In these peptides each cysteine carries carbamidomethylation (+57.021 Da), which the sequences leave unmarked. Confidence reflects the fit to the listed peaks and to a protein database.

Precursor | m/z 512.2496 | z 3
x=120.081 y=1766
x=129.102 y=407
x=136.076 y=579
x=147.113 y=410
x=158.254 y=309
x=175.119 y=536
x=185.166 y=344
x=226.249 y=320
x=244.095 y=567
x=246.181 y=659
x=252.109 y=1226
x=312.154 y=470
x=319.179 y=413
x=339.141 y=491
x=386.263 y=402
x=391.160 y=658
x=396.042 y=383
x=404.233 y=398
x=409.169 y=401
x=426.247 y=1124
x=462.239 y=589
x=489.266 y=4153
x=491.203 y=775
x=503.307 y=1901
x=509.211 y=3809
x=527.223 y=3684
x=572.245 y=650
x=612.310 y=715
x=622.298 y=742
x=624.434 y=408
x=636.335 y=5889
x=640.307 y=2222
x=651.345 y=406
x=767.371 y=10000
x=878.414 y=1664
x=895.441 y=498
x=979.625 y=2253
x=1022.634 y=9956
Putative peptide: HNSTSLQMFGGEVK (0.99)
Molecular formula: C65H103N19O22S; Calculated mass: 1533.7246 Da; Matched intensity: 65%; Bond coverage: 9 of 13; Measured neutral mass: 1533.727 Da; Order taken from the database: H1-N2, T4-S5, G10-E12
Fragment ions:
767.371: y7
636.335: y6
489.266: y5
509.211: b5-H2O
527.223: b5
640.307: b6
120.081: F immonium
878.414: y8-NH3
252.109: b2
622.298: b6-H2O
612.310: a6
246.181: y2
391.160: int(FGGE)
572.245: b11-NH3^2+
244.095: int(GGE)
895.441: y8
339.141: b3
147.113: y1
129.102: y1-H2O

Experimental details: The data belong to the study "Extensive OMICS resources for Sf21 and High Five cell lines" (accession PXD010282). The study covers Spodoptera frugiperda and Trichoplusia ni. Sample details: strain: High Five; material: cells; extract: tryptic peptides, high pH reversed-phase prefractionated; method: MaxQuant Andromeda peak list, HCD FTMS. Proteins were digested with trypsin. Peaks come from MaxQuant's processed lists, in which most multiply charged fragments are given as 1+.